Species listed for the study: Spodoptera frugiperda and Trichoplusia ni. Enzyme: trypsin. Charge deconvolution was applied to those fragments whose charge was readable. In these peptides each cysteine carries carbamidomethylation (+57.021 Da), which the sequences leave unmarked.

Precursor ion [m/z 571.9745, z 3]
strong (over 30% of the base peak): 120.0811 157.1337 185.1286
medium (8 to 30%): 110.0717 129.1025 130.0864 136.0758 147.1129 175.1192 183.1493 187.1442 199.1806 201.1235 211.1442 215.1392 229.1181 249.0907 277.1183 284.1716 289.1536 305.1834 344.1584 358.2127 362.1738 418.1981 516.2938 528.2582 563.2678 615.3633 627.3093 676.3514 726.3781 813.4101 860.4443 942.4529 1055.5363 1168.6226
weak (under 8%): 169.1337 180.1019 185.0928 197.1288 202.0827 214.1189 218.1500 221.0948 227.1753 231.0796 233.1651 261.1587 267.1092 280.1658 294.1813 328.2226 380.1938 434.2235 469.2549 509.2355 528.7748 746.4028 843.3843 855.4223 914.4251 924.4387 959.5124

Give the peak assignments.
147.1129 y1+; 218.1500 y2+; 305.1834 y3+; 434.2235 y4+; 563.2678 y5+; 676.3514 y6+; 813.4101 y7+; 942.4529 y8+; 1055.5363 y9+; 1168.6226 y10+; 185.1286 b2+; 129.1025 y1-H2O+; 130.0864 y1-NH3+; 201.1235 y2-NH3+; 924.4387 y8-H2O+; 157.1337 a2+; 187.1442 internal-TL-CO; 197.1288 internal-TL-H2O; 199.1806 internal-LI-CO; 215.1392 internal-TL; 221.0948 internal-M(+15.99)T-CO; 227.1753 internal-LI; 231.0796 internal-M(+15.99)T-H2O; 249.0907 internal-M(+15.99)T; 267.1092 internal-EH; 328.2226 internal-TLI; 362.1738 internal-IM(+15.99)T; 380.1938 internal-IEH; 509.2355 internal-EHLE; 110.0717 immonium H

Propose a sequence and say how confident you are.
AIM(+15.99)TLIIEHLEESAK
Assignment confidence: 0.99

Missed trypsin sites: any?
Missed sites: 0.

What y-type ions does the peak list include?
y1, y2, y3, y4, y5, y6, y7, y8, y9 and y10.

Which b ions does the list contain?
b2.